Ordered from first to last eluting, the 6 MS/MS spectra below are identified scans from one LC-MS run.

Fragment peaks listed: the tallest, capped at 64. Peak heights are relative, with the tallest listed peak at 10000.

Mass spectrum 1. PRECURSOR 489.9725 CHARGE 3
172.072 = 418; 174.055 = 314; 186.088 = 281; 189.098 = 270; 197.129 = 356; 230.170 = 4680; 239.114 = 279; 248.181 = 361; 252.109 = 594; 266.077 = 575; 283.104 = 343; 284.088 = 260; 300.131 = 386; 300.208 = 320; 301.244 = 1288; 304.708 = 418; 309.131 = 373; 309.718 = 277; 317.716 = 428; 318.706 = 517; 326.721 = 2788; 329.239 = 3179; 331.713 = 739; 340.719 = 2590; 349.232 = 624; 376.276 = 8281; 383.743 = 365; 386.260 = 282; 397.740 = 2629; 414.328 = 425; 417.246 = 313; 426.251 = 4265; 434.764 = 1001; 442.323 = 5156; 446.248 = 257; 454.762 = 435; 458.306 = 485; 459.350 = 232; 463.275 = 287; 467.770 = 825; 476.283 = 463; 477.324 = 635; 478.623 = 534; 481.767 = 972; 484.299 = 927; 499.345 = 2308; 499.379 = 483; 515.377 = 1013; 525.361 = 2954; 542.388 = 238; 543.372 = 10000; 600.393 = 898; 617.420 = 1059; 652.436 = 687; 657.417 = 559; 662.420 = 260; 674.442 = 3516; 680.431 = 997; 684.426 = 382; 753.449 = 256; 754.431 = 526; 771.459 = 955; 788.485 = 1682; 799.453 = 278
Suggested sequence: (tmt)-VLTHNGQLK(tmt)
Confidence: 0.99
Mods: a TMT 6/10/11-plex tag on the N-terminus and a TMT 6/10/11-plex tag on K9; Precursor mass error: -1.2 ppm; Precursor neutral mass: 1466.896 Da
Peaks accounted for: y1+ (376.276), y3+ (617.420), y4+ (674.442), y5+ (788.485), y6++ (463.275), b1+ (329.239), b2+ (442.323), b3+ (543.372), b4+ (680.431), b4++ (340.719), b5++ (397.740), b6++ (426.251), y3-NH3+ (600.393), y4-NH3+ (657.417), y5-NH3+ (771.459), y6-NH3++ (454.762), b3-H2O+ (525.361), b4-H2O+ (662.420), b4-H2O++ (331.713), b6-H2O++ (417.246), b7-NH3++ (481.767), a1+ (301.244), a2+ (414.328), a3+ (515.377), a4+ (652.436), prec-NH3+++ (484.299), internal-NG (172.072), internal-GQ (186.088), internal-TH (239.114), internal-HN (252.109), internal-NGQ (300.131), internal-HNG (309.131), intact tag (230.170)

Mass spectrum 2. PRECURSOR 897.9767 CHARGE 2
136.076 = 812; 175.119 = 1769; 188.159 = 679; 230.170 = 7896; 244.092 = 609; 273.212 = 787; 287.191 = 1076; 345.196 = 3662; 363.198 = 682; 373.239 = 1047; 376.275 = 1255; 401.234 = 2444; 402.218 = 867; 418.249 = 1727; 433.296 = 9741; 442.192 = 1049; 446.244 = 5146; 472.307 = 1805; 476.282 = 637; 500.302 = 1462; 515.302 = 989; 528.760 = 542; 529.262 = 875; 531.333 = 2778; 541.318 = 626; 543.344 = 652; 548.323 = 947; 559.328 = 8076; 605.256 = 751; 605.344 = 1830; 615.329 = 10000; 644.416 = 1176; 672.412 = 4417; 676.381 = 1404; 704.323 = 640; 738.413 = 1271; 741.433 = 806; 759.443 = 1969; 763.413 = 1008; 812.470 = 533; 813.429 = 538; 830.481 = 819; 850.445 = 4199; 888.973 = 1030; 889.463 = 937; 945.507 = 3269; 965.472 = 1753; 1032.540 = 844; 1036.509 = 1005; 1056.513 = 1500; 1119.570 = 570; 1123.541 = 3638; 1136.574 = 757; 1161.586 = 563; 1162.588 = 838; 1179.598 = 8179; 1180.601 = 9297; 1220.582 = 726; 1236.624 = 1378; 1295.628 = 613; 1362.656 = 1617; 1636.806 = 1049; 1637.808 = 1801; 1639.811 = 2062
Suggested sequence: (tmt)-DTLISADSSAGDGK(tmt)
Confidence: 0.99
Mods: a TMT 6/10/11-plex tag on the N-terminus and a TMT 6/10/11-plex tag on K14; Precursor mass error: -1.3 ppm; Precursor neutral mass: 1793.939 Da
Peaks accounted for: y1+ (376.275), y2+ (433.296), y3+ (548.323), y4+ (605.344), y5+ (676.381), y6+ (763.413), y7+ (850.445), y8+ (965.472), y9+ (1036.509), y10+ (1123.541), y11+ (1236.624), b1+ (345.196), b2+ (446.244), b3+ (559.328), b4+ (672.412), b5+ (759.443), b6+ (830.481), b7+ (945.507), b8+ (1032.540), b9+ (1119.570), b12+ (1362.656), b3-H2O+ (541.318), b5-H2O+ (741.433), b6-H2O+ (812.470), a2+ (418.249), a3+ (531.333), a4+ (644.416), prec-H2O++ (888.973), prec-NH3++ (889.463), internal-AGD (244.092), intact tag (230.170)

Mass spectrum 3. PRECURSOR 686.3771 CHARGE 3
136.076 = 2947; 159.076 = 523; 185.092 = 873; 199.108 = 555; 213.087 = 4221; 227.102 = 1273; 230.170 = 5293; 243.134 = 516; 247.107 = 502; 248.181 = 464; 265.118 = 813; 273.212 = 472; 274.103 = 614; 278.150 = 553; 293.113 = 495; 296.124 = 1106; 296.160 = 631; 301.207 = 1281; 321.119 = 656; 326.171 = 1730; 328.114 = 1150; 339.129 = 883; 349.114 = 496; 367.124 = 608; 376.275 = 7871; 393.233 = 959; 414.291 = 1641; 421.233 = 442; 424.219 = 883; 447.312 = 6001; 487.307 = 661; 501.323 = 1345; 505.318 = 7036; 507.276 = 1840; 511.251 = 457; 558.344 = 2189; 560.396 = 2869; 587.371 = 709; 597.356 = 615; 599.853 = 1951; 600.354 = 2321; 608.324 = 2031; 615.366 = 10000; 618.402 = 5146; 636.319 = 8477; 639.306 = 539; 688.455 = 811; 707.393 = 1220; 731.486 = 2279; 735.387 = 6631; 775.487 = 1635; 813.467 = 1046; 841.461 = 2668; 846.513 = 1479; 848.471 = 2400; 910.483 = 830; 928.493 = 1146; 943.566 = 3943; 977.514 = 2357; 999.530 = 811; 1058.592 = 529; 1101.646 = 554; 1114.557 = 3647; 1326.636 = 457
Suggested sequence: (tmt)-ALSGGPESADPDLLEK(tmt)
Confidence: 0.99
Mods: a TMT 6/10/11-plex tag on the N-terminus and a TMT 6/10/11-plex tag on K16; Precursor mass error: +0.0 ppm; Precursor neutral mass: 2056.109 Da
Peaks accounted for: y1+ (376.275), y2+ (505.318), y3+ (618.402), y4+ (731.486), y5+ (846.513), y6+ (943.566), y7+ (1058.592), b1+ (301.207), b2+ (414.291), b3+ (501.323), b4+ (558.344), b5+ (615.366), b7+ (841.461), b8+ (928.493), b9+ (999.530), b10+ (1114.557), b12+ (1326.636), y2-H2O+ (487.307), b5-H2O+ (597.356), b8-H2O+ (910.483), a1+ (273.212), a5+ (587.371), a7+ (813.467), internal-SA (159.076), internal-DP-CO (185.092), internal-PE-CO (199.108), internal-DP (213.087), internal-PE (227.102), internal-LE (243.134), internal-SAD (274.103), internal-PDL (326.171), internal-DPD (328.114), intact tag (230.170)

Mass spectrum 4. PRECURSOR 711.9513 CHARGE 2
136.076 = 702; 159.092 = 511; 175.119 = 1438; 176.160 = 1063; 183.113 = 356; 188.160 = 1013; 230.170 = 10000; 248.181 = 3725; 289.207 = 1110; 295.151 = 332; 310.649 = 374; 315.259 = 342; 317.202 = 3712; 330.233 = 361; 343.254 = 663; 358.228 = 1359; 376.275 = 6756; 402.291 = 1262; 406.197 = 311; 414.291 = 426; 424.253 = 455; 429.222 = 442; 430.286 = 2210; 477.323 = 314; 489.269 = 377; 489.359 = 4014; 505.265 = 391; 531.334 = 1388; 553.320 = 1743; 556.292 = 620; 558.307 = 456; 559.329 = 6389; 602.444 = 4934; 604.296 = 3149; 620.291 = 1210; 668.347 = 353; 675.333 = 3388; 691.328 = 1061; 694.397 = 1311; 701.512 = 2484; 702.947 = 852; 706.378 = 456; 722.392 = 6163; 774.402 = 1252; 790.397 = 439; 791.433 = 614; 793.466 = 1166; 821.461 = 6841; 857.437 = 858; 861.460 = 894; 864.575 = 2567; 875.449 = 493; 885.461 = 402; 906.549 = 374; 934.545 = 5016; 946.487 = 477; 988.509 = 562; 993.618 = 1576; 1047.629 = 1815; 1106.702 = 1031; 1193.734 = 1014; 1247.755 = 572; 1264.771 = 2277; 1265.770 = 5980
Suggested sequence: (tmt)-SLEYVLLK(tmt)
Confidence: 0.99
Mods: a TMT 6/10/11-plex tag on the N-terminus and a TMT 6/10/11-plex tag on K8; Precursor mass error: -1.3 ppm; Precursor neutral mass: 1421.888 Da
Peaks accounted for: y1+ (376.275), y2+ (489.359), y3+ (602.444), y4+ (701.512), y5+ (864.575), y6+ (993.618), y7+ (1106.702), b1+ (317.202), b2+ (430.286), b3+ (559.329), b4+ (722.392), b5+ (821.461), b6+ (934.545), b7+ (1047.629), a1+ (289.207), a2+ (402.291), a3+ (531.334), a4+ (694.397), a5+ (793.466), a6+ (906.549), prec-H2O++ (702.947), internal-LEY (406.197), internal-LEYV (505.265), imm Y (136.076), intact tag (230.170)

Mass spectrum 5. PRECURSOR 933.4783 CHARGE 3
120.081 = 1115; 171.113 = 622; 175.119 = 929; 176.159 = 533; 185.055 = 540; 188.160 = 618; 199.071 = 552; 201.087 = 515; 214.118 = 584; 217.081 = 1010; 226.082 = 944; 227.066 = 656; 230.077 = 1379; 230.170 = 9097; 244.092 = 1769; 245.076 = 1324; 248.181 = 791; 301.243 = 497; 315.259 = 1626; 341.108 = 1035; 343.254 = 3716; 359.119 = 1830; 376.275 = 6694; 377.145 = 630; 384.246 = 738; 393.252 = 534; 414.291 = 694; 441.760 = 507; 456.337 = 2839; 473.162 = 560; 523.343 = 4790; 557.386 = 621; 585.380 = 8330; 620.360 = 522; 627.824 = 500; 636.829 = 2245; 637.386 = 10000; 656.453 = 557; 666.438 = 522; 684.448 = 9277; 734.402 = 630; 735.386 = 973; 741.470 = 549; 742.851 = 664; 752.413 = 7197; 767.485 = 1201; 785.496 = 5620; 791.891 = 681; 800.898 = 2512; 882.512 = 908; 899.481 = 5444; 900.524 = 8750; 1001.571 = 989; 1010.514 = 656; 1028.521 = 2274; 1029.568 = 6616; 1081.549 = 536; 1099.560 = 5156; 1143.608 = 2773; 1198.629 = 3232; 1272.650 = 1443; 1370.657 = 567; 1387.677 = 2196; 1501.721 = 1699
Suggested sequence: (tmt)-ILEVTDENEDNVVAEFDNFK(tmt)
Confidence: 0.99
Mods: a TMT 6/10/11-plex tag on the N-terminus and a TMT 6/10/11-plex tag on K20; Precursor mass error: +2.4 ppm; Precursor neutral mass: 2797.413 Da
Peaks accounted for: y1+ (376.275), y2+ (523.343), y3+ (637.386), y4+ (752.413), y5+ (899.481), y6+ (1028.521), y7+ (1099.560), y8+ (1198.629), b1+ (343.254), b2+ (456.337), b3+ (585.380), b4+ (684.448), b5+ (785.496), b6+ (900.524), b7+ (1029.568), b8+ (1143.608), b9+ (1272.650), b10+ (1387.677), b11+ (1501.721), y3-NH3+ (620.360), y4-H2O+ (734.402), y4-NH3+ (735.386), y6-H2O+ (1010.514), y7-H2O+ (1081.549), b4-H2O+ (666.438), b5-H2O+ (767.485), b6-H2O+ (882.512), b10-NH3+ (1370.657), a1+ (315.259), a3+ (557.386), a4+ (656.453), a7+ (1001.571), internal-VA (171.113), internal-TD-H2O (199.071), internal-AE (201.087), internal-NV (214.118), internal-TD (217.081), internal-EN-H2O (226.082), internal-DE-H2O (227.066), internal-DN (230.077), internal-EN (244.092), internal-DE (245.076), internal-DEN-H2O (341.108), internal-DEN (359.119), internal-FDN (377.145), internal-NEDN (473.162), imm F (120.081), intact tag (230.170)

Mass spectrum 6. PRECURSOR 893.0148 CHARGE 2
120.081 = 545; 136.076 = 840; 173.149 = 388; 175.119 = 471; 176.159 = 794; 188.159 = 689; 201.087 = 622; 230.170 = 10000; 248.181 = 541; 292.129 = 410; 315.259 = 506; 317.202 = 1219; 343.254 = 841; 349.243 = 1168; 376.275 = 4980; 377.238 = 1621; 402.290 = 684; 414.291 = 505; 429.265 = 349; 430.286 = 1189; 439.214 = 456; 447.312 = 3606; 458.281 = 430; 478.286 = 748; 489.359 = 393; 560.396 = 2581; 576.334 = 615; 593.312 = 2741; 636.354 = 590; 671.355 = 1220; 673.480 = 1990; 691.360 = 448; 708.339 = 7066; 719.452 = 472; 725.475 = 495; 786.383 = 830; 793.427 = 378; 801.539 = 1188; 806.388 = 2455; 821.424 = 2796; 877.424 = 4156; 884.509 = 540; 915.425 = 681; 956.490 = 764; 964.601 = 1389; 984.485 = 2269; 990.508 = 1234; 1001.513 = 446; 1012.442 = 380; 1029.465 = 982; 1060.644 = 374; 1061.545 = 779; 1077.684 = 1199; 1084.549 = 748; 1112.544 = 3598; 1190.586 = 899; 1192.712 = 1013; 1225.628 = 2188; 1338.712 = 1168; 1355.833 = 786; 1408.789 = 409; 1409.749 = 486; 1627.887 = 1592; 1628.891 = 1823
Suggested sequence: (tmt)-FTDDLYQLLAK(tmt)
Confidence: 0.99
Mods: a TMT 6/10/11-plex tag on the N-terminus and a TMT 6/10/11-plex tag on K11; Precursor mass error: +1.4 ppm; Precursor neutral mass: 1784.015 Da
Peaks accounted for: y1+ (376.275), y2+ (447.312), y3+ (560.396), y4+ (673.480), y5+ (801.539), y6+ (964.601), y7+ (1077.684), y8+ (1192.712), y10+ (1408.789), b1+ (377.238), b2+ (478.286), b3+ (593.312), b4+ (708.339), b5+ (821.424), b6+ (984.485), b7+ (1112.544), b8+ (1225.628), b9+ (1338.712), b10+ (1409.749), y2-NH3+ (430.286), a1+ (349.243), a5+ (793.427), a6+ (956.490), a7+ (1084.549), internal-YQ (292.129), imm F (120.081), imm Y (136.076), intact tag (230.170)

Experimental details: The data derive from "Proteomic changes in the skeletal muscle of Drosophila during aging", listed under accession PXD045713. Biological source: Drosophila melanogaster. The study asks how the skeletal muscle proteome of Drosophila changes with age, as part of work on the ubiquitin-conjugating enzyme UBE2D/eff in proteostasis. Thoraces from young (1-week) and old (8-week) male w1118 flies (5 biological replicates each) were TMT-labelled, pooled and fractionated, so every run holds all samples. Conditions of this sample: run type: fraction series; strain: w1118; material: thorax (skeletal muscle), male; mixed conditions: age 1 week and 8 weeks; fraction: 6. Protease for the digest: trypsin. The fragmentation method was HCD, and the measurements were made on Orbitrap Fusion.